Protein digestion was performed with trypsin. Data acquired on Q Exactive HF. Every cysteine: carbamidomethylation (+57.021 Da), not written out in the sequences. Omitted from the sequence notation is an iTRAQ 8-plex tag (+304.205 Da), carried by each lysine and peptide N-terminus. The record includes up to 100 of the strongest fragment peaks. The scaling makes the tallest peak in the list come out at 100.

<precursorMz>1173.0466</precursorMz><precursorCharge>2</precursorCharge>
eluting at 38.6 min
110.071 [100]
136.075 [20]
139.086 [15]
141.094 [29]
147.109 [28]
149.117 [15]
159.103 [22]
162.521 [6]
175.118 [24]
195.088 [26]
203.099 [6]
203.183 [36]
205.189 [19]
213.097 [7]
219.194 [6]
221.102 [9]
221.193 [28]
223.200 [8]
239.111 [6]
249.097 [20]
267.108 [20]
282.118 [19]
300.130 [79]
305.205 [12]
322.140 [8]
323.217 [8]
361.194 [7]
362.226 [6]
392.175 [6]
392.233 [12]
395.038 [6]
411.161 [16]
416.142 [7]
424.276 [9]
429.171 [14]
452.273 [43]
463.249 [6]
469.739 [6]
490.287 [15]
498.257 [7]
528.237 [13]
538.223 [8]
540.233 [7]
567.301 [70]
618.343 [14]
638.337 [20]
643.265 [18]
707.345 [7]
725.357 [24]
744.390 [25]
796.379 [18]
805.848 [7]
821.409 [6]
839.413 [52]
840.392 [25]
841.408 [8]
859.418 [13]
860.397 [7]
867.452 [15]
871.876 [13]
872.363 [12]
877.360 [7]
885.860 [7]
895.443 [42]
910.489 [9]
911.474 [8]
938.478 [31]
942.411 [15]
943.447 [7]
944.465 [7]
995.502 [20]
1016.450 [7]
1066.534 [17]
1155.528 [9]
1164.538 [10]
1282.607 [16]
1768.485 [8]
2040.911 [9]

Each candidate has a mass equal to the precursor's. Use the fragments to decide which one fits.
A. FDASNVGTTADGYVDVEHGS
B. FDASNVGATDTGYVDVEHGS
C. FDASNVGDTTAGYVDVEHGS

Option B, FDASNVGATDTGYVDVEHGS. Count of matched b and y ions: 10 for A, 12 for B and 10 for C.

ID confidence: almost certain
Fragment assignments: 110.071 imm H, 136.075 imm Y, 195.088 internal-HG, 239.111 internal-EH-CO, 249.097 internal-EH-H2O, 267.108 internal-EH, 282.118 y3-H2O, 300.130 y3, 322.140 internal-TGY, 411.161 y4-H2O, 424.276 a1, 429.171 y4, 452.273 b1, 528.237 y5, 567.301 b2, 638.337 b3, 643.265 y6, 821.409 b5-H2O, 839.413 b5, 910.489 a6, 938.478 b6, 995.502 b7, 1066.534 b8, 1164.538 prec-NH3^2, 1282.607 b10